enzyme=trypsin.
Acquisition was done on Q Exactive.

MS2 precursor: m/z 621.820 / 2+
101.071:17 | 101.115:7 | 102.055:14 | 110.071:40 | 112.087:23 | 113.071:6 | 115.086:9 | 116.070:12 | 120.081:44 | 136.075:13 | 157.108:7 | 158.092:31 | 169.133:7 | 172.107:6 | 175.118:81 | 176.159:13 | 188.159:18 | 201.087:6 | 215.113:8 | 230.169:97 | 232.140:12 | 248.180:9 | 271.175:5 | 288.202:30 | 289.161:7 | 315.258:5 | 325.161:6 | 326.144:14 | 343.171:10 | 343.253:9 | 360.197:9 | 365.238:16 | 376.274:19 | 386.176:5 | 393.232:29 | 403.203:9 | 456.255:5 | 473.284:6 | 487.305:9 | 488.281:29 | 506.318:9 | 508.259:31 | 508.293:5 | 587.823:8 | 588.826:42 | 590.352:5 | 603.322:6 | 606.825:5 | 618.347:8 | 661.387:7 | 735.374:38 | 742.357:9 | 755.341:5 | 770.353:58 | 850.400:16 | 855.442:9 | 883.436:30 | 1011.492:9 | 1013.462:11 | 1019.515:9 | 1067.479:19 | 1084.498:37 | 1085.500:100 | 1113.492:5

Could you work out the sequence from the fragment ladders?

With a charge of 2+, the precursor at m/z 621.820 amounts to 1241.625 Da as a neutral molecule.

Starting from water plus a proton (19.018), the y series reads from the C-terminus:
y1 175.118: +156.100 = R
y2 232.140: +57.022 = G
y3 360.197: +128.057 = Q
y4 473.284: +113.087 = L/I
y6 735.374: +262.090 = a mass that would fit D + F, or M + M
y7 850.400: +115.026 = D
Whole peptide (MH+) minus the last y ion: 392.23 = Y with the terminal +229.16

b series from the N-terminal end, starting value H+ (1.007):
b1 393.232: +392.225 = Y with the terminal +229.16
b2 508.259: +115.027 = D
b4 770.353: +262.094 = a mass that would fit D + F, or M + M
b5 883.436: +113.083 = L/I
b6 1011.492: +128.056 = Q
Taking water and the last b ion from MH+ leaves 213.13 = a mass that would fit G + R, or N + V

Reading, N- to C-terminus: (tmt)-YD[262.094]LQGR (unresolved stretches are given as masses). I and L are not distinguished.

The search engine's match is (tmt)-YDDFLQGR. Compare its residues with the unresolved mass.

262.094: DF, 262.095 by calculation
The peptide's calculated mass is 1241.624 Da.

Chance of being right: 99%
Fragment ions: 101.07 -> immonium Q, 112.09 -> immonium R-NH3, 120.08 -> immonium F, 136.08 -> immonium Y, 157.11 -> y1-H2O, 158.09 -> y1-NH3, 175.12 -> y1, 215.11 -> y2-NH3, 230.17 -> whole tag, 232.14 -> y2, 343.17 -> y3-NH3, 360.20 -> y3, 365.24 -> a1, 393.23 -> b1, 456.26 -> y4-NH3, 473.28 -> y4, 508.26 -> b2, 603.32 -> y5-NH3, 735.37 -> y6, 742.36 -> a4, 770.35 -> b4, 850.40 -> y7, 855.44 -> a5, 883.44 -> b5, 1011.49 -> b6